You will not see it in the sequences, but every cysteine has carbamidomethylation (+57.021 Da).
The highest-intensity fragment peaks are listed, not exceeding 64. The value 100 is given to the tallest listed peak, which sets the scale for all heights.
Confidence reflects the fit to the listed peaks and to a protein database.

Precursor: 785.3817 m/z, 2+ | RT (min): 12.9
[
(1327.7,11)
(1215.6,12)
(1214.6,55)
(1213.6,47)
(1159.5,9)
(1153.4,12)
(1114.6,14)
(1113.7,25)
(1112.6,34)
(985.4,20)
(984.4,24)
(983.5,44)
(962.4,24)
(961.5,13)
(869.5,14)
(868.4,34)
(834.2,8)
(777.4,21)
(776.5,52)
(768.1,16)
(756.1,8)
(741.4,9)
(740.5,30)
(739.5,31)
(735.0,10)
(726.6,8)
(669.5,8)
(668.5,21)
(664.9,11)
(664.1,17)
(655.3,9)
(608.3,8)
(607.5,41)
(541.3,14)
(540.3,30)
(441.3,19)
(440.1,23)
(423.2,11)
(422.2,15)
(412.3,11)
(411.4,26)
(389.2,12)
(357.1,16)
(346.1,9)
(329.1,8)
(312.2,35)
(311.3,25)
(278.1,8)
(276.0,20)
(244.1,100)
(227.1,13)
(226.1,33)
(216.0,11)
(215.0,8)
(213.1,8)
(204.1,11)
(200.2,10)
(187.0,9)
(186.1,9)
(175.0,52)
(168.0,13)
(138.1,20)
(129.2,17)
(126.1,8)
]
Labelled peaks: y1 +R at 175.0; y2 +H at 312.2; y3 +V at 411.4; y4 +E at 540.3; y5 +K at 668.5; y6 +A at 739.5; y7 +E at 868.4; y8 +D at 983.5; y9 +E at 1112.6; y10 +T at 1213.6; y10(2+) at 607.5; y11(2+) +I at 664.1; b2 +EN at 244.1; b3 +I at 357.1; b10 at 1159.5; b2-H2O at 226.1; a2 at 216.0; a3 at 329.1; parent-H2O(2+) at 776.5; y4 isotope at 541.3; y5 isotope at 669.5; y7 isotope at 869.5; y8 isotope at 984.4; y9 isotope at 1113.7
Proposed sequence: ENITEDEAKEVHR
ID confidence: confident, 99%
Formula: C64H104N20O26; Intensity explained: 56%; Observed mass: 1568.749 Da

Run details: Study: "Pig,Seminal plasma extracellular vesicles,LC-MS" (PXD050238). Source organism: Sus scrofa domesticus. Cleavage enzyme: trypsin. The mass spectrometer used was Orbitrap Fusion, with HCD as the fragmentation method. Expect fragment mass errors of up to 0.5 m/z.